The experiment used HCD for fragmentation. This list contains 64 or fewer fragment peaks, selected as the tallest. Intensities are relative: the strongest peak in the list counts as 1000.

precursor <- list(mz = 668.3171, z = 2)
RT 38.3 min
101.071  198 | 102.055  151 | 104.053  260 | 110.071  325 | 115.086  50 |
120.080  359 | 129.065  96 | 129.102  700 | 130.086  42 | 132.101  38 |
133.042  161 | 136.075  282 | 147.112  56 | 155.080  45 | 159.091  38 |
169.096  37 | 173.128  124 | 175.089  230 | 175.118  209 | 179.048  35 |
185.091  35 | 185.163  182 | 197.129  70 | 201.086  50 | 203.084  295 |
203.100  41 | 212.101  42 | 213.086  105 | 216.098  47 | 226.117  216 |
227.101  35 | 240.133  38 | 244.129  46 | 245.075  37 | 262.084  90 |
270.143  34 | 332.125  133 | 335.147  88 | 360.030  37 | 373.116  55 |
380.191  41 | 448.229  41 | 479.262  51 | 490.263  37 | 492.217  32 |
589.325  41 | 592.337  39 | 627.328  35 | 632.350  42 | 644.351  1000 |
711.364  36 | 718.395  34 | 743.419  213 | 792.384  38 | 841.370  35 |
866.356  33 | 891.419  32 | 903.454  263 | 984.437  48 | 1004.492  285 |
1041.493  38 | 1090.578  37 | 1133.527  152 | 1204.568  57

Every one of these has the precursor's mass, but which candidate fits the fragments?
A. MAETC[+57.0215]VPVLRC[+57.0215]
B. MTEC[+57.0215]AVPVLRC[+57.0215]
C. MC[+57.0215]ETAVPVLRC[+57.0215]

It's A: MAETC[+57.0215]VPVLRC[+57.0215]. Ion types: b and y; matched: 11 for A, 6 for B and 6 for C.

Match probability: 0.99
What each peak is:
y1+ +C[+57.0215]: 179.048
y2+ +R: 335.147
y3+ +L: 448.229
y5+ +PV: 644.351
y6+ +V: 743.419
y7+ +C[+57.0215]: 903.454
y8+ +T: 1004.492
y9+ +E: 1133.527
y10+ +A: 1204.568
b2+ +MA: 203.084
b3+ +E: 332.125
y5-NH3+: 627.328
a2+: 175.089
imm(E): 102.055
imm(M): 104.053
imm(C(cam)): 133.042